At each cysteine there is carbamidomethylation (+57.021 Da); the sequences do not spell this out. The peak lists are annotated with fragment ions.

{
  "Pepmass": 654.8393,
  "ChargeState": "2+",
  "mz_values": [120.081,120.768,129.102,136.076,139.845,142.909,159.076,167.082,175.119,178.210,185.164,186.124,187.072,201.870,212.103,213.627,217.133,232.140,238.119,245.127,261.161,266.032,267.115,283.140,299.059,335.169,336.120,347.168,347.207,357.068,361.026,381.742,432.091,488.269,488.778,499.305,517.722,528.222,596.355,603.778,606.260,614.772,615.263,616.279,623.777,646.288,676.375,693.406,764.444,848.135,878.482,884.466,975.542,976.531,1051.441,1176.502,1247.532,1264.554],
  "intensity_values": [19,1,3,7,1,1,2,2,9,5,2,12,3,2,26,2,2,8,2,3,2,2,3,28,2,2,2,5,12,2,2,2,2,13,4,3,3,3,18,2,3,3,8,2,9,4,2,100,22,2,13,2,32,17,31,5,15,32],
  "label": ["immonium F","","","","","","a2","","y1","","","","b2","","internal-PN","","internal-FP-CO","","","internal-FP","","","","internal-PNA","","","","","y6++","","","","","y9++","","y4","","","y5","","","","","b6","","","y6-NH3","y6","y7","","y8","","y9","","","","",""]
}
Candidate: DAFPNAPPPNIR
Posterior probability: 0.99
Precursor mass error: +1.4 ppm | Matched intensity: 59% | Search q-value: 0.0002 | Protein: Acetyl-CoA carboxylase isoform X1 (LOC113498903, A0A7E5W2N9) | Location: 84-95 | Precursor neutral mass: 1307.664 Da | Order not shown by the fragments: D1-A2, P9-I11

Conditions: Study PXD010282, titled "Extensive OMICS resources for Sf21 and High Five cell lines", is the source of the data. Species listed for the study: Spodoptera frugiperda and Trichoplusia ni. Conditions of this sample: strain: High Five; material: cells; extract: tryptic peptides, high pH reversed-phase prefractionated; method: MaxQuant Andromeda peak list, HCD FTMS. Digestion was done with trypsin. Fragment m/z values are singly charged equivalents where a charge could be assigned, and as recorded otherwise.